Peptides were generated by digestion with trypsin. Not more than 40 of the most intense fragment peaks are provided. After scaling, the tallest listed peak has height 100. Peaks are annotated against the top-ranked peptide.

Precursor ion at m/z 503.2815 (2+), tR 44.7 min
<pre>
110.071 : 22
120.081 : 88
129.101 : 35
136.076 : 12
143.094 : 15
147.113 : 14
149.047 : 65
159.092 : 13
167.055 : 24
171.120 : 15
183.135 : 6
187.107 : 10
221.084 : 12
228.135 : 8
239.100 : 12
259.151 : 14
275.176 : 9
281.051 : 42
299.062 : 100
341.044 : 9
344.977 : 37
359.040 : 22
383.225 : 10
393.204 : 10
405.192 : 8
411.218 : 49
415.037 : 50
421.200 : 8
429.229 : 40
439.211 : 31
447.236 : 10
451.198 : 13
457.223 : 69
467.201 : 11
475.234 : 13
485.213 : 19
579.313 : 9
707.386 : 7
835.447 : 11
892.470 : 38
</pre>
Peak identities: {"y1+ +K": 147.11, "y3+ +NW": 447.24, "y5+ +FL": 707.39, "y7+ +GA": 835.45, "y8+ +G": 892.47, "b3+ +IGG": 228.14, "y1-H2O+": 129.10, "Imm-F": 120.08, "Imm-W": 159.09}
Candidates, best first:
* IGGAFLNWK (secure, 99%)
Chemical formula: C49H72N12O11 | Calculated mass: 1004.5444 Da | Error: +4.1 ppm | Share of listed intensity explained: 23% | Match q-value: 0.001 | Order not fixed by the main ion series: F5-L6, N7-W8